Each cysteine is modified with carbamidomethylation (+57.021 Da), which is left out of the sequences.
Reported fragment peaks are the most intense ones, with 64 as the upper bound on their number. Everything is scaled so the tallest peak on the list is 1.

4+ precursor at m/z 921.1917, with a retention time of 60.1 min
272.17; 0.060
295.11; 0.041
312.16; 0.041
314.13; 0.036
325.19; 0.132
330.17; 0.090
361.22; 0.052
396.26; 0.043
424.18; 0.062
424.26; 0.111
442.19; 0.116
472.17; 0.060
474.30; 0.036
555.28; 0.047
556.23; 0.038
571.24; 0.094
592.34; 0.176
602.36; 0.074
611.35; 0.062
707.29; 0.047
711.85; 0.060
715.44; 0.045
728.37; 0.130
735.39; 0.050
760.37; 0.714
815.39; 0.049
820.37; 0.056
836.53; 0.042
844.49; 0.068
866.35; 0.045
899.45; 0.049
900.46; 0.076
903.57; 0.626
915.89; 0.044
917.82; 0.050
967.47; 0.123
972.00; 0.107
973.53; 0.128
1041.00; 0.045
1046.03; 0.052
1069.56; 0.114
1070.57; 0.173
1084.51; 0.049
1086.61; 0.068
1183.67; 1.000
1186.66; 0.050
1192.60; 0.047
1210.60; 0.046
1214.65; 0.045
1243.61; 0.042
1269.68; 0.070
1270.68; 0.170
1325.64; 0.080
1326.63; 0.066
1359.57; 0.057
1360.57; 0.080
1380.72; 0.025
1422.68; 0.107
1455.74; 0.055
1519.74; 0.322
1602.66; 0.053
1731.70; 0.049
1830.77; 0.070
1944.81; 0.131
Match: DLN(+0.98)ELEAAHSDYQDEVNPESQIPIEELQLSVR
ID confidence: 75%
Neutral mass: 3680.738 Da
Interpreted peaks: 314.13 (internal PES); 361.22 (y3); 442.19 (internal PESQ); 474.30 (y4); 555.28 (internal PESQI); 592.34 (y10^2); 602.36 (y5); 715.44 (y6); 844.49 (y7); 866.35 (b15^2); 915.89 (b16^2); 973.53 (y8); 1086.61 (y9); 1183.67 (y10); 1243.61 (y21^2); 1359.57 (b12); 1360.57 (b12 13C); 1602.66 (b14); 1731.70 (b15); 1830.77 (b16); 1944.81 (b17)

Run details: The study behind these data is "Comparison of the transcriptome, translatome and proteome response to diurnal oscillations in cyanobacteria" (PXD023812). Source species: Synechocystis sp. PCC 6803 substr. GT-I. Recorded for this sample: strain: PCC 6803 substrain GT-I; material: cells; medium: BG-11; setting: turbidostat photobioreactor, artificial day-night light regime, 7% CO2. Digestion protease: trypsin. The instrument was Q Exactive HF, and the fragmentation method was HCD.